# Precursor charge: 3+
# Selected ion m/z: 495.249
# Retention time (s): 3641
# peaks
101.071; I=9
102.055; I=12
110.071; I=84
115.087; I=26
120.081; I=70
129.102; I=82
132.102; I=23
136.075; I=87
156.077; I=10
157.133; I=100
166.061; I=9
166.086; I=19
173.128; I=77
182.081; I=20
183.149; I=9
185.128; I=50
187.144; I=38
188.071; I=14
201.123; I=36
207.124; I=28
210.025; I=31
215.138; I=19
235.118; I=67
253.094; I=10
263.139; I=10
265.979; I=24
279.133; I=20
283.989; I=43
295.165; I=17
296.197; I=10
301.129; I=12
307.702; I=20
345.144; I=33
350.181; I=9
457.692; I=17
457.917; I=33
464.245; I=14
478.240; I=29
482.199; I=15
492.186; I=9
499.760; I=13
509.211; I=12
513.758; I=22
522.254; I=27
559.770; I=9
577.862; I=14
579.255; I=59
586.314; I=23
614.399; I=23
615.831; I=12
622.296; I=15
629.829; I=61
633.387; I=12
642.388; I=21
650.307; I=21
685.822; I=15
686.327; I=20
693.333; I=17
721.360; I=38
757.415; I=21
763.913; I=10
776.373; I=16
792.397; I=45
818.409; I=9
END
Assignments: 101.071 = Imm-Q, 110.071 = Imm-H, 136.075 = Imm-Y, 157.133 = a2, 182.081 = y1, 185.128 = b2, 345.144 = y2, 482.199 = y3, 522.254 = y8++, 579.255 = y4, 650.307 = y11++, 685.822 = y12++, 686.327 = y12++ isotope, 693.333 = b7
Shortlist:
  LAAGQHDLVPHYY (98%)
Modified residues: none
Calculated mass: 1482.7256 Da
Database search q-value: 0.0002
Observed mass: 1482.725 Da
Residues the ladder does not order: A3-Q5, H6-D7, L8-V9

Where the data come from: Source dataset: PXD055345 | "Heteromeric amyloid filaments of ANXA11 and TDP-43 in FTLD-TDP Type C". Origin (species): Homo sapiens. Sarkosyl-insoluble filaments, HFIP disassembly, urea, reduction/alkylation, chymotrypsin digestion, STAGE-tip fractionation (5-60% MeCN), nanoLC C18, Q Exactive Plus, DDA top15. The sample: material: prefrontal cortex, sarkosyl-insoluble filament extract; clinical group: FTLD-TDP type C; extract: sarkosyl-insoluble, chymotrypsin digest; fraction: 4. Protease: chymotrypsin. Fragmentation was carried out by HCD, with Q Exactive Plus as the instrument.